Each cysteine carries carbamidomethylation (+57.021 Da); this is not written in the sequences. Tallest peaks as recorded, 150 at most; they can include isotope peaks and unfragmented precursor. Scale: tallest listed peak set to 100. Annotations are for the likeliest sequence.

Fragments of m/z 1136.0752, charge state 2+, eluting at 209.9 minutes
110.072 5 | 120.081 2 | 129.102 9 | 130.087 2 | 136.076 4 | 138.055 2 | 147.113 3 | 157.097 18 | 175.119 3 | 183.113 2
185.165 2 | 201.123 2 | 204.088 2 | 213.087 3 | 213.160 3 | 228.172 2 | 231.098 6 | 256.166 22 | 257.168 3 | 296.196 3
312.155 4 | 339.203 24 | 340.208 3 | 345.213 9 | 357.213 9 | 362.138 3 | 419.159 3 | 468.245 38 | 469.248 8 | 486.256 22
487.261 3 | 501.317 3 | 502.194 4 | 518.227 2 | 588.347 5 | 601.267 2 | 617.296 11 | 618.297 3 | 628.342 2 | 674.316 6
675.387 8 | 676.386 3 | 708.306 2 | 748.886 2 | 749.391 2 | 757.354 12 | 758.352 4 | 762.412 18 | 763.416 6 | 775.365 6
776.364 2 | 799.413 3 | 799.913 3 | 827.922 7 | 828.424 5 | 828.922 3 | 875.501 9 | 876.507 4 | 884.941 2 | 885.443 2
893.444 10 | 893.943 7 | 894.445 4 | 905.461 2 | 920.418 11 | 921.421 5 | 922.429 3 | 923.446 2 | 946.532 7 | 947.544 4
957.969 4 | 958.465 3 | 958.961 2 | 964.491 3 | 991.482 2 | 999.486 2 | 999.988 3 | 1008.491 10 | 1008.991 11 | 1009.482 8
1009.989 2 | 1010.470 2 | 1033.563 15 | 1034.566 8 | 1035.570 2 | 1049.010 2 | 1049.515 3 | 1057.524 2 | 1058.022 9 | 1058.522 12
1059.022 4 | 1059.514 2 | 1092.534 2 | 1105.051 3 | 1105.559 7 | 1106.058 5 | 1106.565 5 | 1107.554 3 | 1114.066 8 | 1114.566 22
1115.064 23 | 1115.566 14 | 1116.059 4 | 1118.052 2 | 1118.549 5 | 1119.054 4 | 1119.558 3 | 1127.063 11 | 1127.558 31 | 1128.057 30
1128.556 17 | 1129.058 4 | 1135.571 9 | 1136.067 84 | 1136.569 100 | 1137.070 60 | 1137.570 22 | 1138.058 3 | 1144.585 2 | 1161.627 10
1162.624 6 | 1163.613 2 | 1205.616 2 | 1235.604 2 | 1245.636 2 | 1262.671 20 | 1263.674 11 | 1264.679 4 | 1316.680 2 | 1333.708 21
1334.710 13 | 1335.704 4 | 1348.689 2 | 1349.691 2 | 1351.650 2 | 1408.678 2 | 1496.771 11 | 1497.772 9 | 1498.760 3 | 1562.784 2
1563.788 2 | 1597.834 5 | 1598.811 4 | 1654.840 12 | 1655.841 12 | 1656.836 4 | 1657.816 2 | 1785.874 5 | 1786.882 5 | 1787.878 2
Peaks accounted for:
m/z 129.102: a1+
m/z 130.087: y1-NH3+
m/z 136.076: immonium Y
m/z 147.113: y1+
m/z 157.097: b1+
m/z 183.113: int. VT-H2O
m/z 201.123: int. VT
m/z 213.087: int. TE-H2O
m/z 228.172: a2+
m/z 231.098: int. TE
m/z 256.166: b2+
m/z 257.168: b2+ isotope
m/z 339.203: b3-H2O+
m/z 340.208: b3-H2O+ isotope
m/z 345.213: y3+
m/z 357.213: b3+
m/z 362.138: int. TEM
m/z 419.159: int. TEMG
m/z 468.245: b4-H2O+
m/z 469.248: b4-H2O+ isotope
m/z 486.256: b4+
m/z 487.261: b4+ isotope
m/z 501.317: y4+
m/z 588.347: y5+
m/z 617.296: b5+
m/z 618.297: b5+ isotope
m/z 674.316: b6+
m/z 748.886: y14++
m/z 749.391: y14++ isotope
m/z 757.354: b7-H2O+
m/z 758.352: b7-H2O+ isotope
m/z 762.412: y7+
m/z 763.416: y7+ isotope
m/z 775.365: b7+
m/z 776.364: b7+ isotope
m/z 799.413: y15++
m/z 799.913: y15++ isotope
m/z 827.922: y16++
m/z 828.424: y16++ isotope
m/z 828.922: y16++ 2nd isotope
m/z 875.501: y8+
m/z 876.507: y8+ isotope
m/z 893.444: y17++
m/z 893.943: y17++ isotope
m/z 894.445: y17++ 2nd isotope
m/z 920.418: b8-H2O+
m/z 921.421: b8-H2O+ isotope
m/z 922.429: b8-H2O+ 2nd isotope
m/z 946.532: y9+
m/z 957.969: y18++
m/z 958.465: y18++ isotope
m/z 958.961: y18++ 2nd isotope
m/z 999.486: y19-H2O++
m/z 999.988: y19-H2O++ isotope
m/z 1008.491: y19++
m/z 1008.991: y19++ isotope
m/z 1033.563: y10+
m/z 1034.566: y10+ isotope
m/z 1035.570: y10+ 2nd isotope
m/z 1049.010: y20-H2O++
m/z 1049.515: y20-H2O++ isotope
m/z 1058.022: y20++
m/z 1058.522: y20++ isotope
m/z 1059.022: y20++ 2nd isotope
m/z 1127.063: p-H2O++
m/z 1127.558: p-NH3++
m/z 1128.057: p-NH3++ isotope
m/z 1128.556: p-NH3++ 2nd isotope
m/z 1129.058: p-NH3++ 3rd isotope
m/z 1136.067: p++
m/z 1136.569: p++ isotope
m/z 1137.070: p++ 2nd isotope
m/z 1137.570: p++ 3rd isotope
m/z 1161.627: y11+
m/z 1162.624: y11+ isotope
m/z 1245.636: y12-NH3+
m/z 1262.671: y12+
m/z 1263.674: y12+ isotope
m/z 1264.679: y12+ 2nd isotope
m/z 1316.680: y13-NH3+
m/z 1333.708: y13+
m/z 1334.710: y13+ isotope
m/z 1335.704: y13+ 2nd isotope
m/z 1496.771: y14+
m/z 1497.772: y14+ isotope
m/z 1654.840: y16+
m/z 1655.841: y16+ isotope
m/z 1656.836: y16+ 2nd isotope
m/z 1785.874: y17+
m/z 1786.882: y17+ isotope
m/z 1787.878: y17+ 2nd isotope
Putative peptide: [+43.0058]-LVTEMGTYATQSALSSSRPTK
ID confidence: 99%
Molecular formula: C95H159N27O35S | Theoretical neutral mass: 2270.1213 Da | Precursor error: +6.4 ppm | Bonds covered: 18 of 20 | Residues the ladder does not order: P19-T20

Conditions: Organism of origin: Homo sapiens. Experimental condition: material: cell line; strain: KURAMOCHI. The sample was digested using trypsin. For these spectra the fragmentation method was HCD.